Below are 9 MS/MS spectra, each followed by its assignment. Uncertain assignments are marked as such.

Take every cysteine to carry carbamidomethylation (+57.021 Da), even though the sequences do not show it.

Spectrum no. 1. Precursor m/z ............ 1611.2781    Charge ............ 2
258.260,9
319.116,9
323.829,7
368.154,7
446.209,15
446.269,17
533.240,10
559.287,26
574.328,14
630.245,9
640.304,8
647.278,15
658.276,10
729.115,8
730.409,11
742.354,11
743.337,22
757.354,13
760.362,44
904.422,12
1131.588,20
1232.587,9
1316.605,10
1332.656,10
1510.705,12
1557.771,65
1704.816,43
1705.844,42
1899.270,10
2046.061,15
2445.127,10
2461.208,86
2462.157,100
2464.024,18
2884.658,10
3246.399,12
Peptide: no confident match

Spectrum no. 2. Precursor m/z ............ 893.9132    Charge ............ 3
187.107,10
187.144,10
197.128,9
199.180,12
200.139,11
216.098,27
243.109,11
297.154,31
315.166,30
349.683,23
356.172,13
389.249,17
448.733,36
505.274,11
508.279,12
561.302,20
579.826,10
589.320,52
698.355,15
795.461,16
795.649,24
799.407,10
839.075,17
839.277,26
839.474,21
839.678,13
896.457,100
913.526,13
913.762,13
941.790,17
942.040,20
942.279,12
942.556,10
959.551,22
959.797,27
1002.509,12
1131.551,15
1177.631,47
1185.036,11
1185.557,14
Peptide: no reliable match

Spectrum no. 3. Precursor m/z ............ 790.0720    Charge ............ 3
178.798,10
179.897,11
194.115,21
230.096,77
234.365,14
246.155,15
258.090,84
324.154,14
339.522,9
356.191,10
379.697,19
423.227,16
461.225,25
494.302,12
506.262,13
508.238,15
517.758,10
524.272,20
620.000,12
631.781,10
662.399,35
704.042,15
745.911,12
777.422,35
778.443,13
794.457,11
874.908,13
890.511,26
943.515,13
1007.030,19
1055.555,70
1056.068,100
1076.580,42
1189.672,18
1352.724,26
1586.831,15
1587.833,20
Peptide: PCPPEVTPHYIWIDFLVQR picked at isotope +1, probability 99%
Ions assigned: {"662.399": "y5", "777.422": "y6", "890.511": "y7", "1076.580": "y8", "1189.672": "y9", "1352.724": "y10", "1586.831": "y12", "1007.030": "y16^2+", "1055.555": "y17^2+", "704.042": "y17^3+", "258.090": "b2", "508.238": "b9^2+", "230.096": "a2", "324.154": "int(PPE)", "423.227": "int(PPEV)", "524.272": "int(PPEVT)", "1056.068": "y17^2+ 13C", "1587.833": "y12 13C"}

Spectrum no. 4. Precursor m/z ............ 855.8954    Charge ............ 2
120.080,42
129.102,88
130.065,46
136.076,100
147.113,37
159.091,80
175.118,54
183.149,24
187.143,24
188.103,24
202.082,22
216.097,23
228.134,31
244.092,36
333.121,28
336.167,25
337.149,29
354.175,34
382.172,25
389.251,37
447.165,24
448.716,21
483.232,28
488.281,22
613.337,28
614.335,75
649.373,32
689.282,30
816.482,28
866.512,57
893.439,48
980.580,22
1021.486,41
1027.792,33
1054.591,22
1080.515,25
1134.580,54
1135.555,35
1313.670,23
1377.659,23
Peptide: NAM(ox)NELQDELM(ox)TIR picked at isotope +1, probability 99%
Ions assigned: {"175.118": "y1", "389.251": "y3", "649.373": "y5", "893.439": "y7", "1021.486": "y8", "1134.580": "y9", "1377.659": "y11", "333.121": "b3", "447.165": "b4", "689.282": "b6", "1313.670": "y11-CH4SO"}

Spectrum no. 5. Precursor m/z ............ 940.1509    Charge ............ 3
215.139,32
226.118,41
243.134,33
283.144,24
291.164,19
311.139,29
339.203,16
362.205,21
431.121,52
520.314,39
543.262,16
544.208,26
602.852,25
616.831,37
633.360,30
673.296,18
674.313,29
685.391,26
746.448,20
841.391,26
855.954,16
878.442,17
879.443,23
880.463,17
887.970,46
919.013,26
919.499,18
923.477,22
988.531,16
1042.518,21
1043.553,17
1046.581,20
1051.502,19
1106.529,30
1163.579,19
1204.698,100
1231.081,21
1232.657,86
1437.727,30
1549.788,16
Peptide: unassigned

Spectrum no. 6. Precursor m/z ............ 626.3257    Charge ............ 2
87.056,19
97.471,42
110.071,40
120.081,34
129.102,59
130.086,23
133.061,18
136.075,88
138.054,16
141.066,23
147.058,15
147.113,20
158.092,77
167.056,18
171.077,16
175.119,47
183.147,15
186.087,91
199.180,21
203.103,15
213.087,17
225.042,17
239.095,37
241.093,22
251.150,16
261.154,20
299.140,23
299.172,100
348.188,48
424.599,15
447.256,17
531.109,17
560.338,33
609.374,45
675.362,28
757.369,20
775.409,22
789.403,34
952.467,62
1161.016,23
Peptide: unassigned

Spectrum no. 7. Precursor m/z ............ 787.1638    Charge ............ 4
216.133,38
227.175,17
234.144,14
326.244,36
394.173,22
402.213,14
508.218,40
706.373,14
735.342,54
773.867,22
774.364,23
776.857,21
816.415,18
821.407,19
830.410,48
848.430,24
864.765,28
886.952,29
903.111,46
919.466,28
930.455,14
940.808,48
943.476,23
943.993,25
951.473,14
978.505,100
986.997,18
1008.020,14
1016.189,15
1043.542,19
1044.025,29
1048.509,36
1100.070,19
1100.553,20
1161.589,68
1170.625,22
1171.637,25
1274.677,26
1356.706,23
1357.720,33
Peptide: VLLIDSRPFVEYNTSHILEAININCSK, probability 99%
Ions assigned: {"234.144": "y2", "394.173": "y3", "508.218": "y4", "735.342": "y6", "848.430": "y7", "919.466": "y8", "1048.509": "y9", "1161.589": "y10", "1274.677": "y11", "706.373": "y12^2+", "864.765": "y22^3+", "903.111": "y23^3+", "940.808": "y24^3+", "978.505": "y25^3+", "1016.189": "y26^3+", "326.244": "b3", "216.133": "y2-H2O", "830.410": "y7-H2O", "930.455": "y16-NH3^2+", "1044.025": "y18-H2O^2+", "227.175": "int(LL)"}

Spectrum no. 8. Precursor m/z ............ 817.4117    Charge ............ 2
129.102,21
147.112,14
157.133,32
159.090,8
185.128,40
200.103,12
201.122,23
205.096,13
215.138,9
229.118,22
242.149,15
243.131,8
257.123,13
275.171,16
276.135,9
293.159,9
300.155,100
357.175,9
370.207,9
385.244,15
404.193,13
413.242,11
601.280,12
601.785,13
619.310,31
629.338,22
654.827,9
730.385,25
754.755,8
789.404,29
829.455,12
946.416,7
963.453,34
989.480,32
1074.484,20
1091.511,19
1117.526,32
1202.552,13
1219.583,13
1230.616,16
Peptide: unknown

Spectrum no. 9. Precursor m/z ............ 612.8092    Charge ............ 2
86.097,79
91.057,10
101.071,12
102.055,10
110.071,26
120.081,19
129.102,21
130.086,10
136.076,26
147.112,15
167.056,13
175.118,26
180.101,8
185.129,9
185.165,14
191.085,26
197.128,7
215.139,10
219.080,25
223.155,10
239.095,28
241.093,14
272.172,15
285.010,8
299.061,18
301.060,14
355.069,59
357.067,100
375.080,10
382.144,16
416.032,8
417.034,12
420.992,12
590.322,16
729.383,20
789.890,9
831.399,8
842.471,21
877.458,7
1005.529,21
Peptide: M(ox)AYLDQTLPR picked at isotope +1, probability 99%
Ions assigned: {"175.118": "y1", "272.172": "y2", "729.383": "y6", "842.471": "y7", "1005.529": "y8", "219.080": "b2", "382.144": "b3", "191.085": "a2", "86.097": "immonium L/I", "101.071": "immonium Q", "136.076": "immonium Y"}

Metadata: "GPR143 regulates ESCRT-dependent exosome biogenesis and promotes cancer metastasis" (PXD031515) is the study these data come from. Organism(s): Homo sapiens. Instrument of acquisition: Q Exactive.